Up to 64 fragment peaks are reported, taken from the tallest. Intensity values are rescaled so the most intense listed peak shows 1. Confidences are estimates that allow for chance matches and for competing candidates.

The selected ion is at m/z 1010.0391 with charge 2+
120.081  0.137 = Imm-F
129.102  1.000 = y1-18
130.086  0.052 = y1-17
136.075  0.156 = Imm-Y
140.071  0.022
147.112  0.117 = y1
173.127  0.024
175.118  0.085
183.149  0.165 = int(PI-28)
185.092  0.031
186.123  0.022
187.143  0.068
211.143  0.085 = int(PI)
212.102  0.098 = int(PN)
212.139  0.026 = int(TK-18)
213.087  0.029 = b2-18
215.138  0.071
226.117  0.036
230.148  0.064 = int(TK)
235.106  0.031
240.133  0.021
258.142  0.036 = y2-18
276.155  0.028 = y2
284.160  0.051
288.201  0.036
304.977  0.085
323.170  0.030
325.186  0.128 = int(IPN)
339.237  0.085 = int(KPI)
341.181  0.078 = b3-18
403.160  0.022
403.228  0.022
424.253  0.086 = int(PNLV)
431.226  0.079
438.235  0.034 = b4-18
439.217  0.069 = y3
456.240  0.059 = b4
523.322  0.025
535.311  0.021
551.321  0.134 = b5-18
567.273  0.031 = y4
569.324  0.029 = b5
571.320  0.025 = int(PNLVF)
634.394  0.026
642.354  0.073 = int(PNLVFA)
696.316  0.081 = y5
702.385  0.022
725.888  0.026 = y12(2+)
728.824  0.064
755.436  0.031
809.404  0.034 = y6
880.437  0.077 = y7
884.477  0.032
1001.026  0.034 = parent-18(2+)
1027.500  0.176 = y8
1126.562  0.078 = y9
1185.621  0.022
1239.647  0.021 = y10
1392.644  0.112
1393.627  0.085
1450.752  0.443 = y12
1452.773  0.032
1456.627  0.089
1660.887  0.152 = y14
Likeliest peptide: ETKPIPNLVFAIEQYEK
Est. probability: 99%
Other candidates: none found
Modifications: none | Bond coverage: 13 of 16 | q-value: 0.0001 | Protein match: Fanconi anemia group I protein homolog (Fanci, Q8K368) | Species: Mus musculus | Observed mass: 2018.064 Da

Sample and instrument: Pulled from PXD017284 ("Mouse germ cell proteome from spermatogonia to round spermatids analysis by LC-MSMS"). The material is from Mus musculus. Proteomic profiling of mouse male germ cells isolated at nine sub-stages of spermatogenesis, from spermatogonia through meiosis to round spermatids. Each sample's peptides were split into five high-pH fractions and each fraction was analysed three times. The sample: material: male germ cells; fraction: fraction 3. Enzymatic digestion was performed using trypsin. Acquisition details: instrument Q Exactive HF, fragmentation HCD.